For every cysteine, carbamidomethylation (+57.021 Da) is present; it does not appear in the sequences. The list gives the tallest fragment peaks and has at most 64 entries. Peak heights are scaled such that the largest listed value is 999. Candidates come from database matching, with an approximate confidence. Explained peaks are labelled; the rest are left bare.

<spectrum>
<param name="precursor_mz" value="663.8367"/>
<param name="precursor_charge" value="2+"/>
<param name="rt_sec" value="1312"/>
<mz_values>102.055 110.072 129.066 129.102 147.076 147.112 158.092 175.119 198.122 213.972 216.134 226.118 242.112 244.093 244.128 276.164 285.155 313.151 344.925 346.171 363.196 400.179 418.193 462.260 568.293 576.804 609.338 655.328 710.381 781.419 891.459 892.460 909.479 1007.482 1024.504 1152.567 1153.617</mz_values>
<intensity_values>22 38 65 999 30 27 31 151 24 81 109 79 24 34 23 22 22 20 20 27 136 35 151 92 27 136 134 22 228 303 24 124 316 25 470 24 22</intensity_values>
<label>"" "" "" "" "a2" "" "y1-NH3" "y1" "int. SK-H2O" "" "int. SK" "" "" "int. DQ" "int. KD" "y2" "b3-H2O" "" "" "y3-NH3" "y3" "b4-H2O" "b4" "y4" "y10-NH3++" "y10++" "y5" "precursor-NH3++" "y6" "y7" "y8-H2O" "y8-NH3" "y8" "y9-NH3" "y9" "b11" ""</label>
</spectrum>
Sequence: SSKDQATFVSTR
P(correct): 99%
PTMs: none
Monoisotopic mass: 1325.6575 Da
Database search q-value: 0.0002
From protein: Dolichyl-diphosphooligosaccharide--protein glycosyltransferase subunit 1 (DPMN_005286, A0A9D4MRV9)
Protein positions: 503-514
Stretches of unproven order: none

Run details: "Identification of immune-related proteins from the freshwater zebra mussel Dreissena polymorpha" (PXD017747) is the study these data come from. The analysed material came from Dreissena polymorpha. Proteins were subjected to digestion with trypsin. Acquisition instrument: Q Exactive HF.